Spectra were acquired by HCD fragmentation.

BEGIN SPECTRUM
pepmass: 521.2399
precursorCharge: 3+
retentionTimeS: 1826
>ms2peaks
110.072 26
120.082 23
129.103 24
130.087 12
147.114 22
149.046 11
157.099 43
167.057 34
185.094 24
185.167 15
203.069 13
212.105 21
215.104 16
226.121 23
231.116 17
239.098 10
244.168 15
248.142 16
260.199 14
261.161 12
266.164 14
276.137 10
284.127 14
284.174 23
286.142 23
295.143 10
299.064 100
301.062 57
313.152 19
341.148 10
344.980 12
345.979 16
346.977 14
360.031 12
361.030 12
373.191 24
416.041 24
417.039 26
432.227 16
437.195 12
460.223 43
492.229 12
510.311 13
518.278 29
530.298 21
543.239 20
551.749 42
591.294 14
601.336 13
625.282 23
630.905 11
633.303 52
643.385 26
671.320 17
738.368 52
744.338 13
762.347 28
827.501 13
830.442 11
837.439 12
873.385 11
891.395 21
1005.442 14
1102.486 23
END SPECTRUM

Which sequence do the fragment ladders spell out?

Neutral precursor mass: 1560.698 Da, from m/z 521.2399 at charge 3+.

The y series is read from the C-terminus and starts from water plus a proton (19.018):
y1 147.114: +128.096 = K
y2 284.174: +137.060 = H
y4 518.278: +234.104 = a gap, perhaps A + Y, or F + S, or H + P
y5 633.303: +115.025 = D
y6 762.347: +129.044 = E
y7 891.395: +129.048 = E
y8 1005.442: +114.047 = N
y9 1102.486: +97.044 = P
MH+ minus the last y ion: 459.22 = a gap, left open

b-ion ladder, read starting at the N-terminus, from a single proton (1.007):
b2 185.094: +184.087 = a gap, perhaps P + S
b3 313.152: +128.058 = Q
b4 460.223: +147.071 = F
b6 671.320: +211.097 = a gap, perhaps N + P

Together the steps give [184.087 Da]QFPNEED[234.104 Da]HK, with each open stretch written as its mass.

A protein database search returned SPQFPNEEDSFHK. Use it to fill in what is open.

- SP: calculated 184.085, observed 184.087
- SF: calculated 234.100, observed 234.104
Whole peptide: calculated 1560.684 Da, measured 1560.698.

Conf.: firm
Fragment matches: 110.072 [immonium H], 120.082 [immonium F], 129.103 [y1-H2O], 130.087 [y1-NH3], 147.114 [y1], 157.099 [a2], 185.094 [b2], 266.164 [y2-H2O], 284.174 [y2], 295.143 [b3-H2O], 313.152 [b3], 341.148 [int(PNE)], 373.191 [int(PQF)], 432.227 [a4], 437.195 [y7-H2O++], 460.223 [b4], 492.229 [y12+++], 518.278 [y4], 543.239 [y9-NH3++], 551.749 [y9++], 625.282 [y10++], 633.303 [y5], 671.320 [b6], 744.338 [y6-H2O], 762.347 [y6], 873.385 [y7-H2O], 891.395 [y7], 1005.442 [y8], 1102.486 [y9]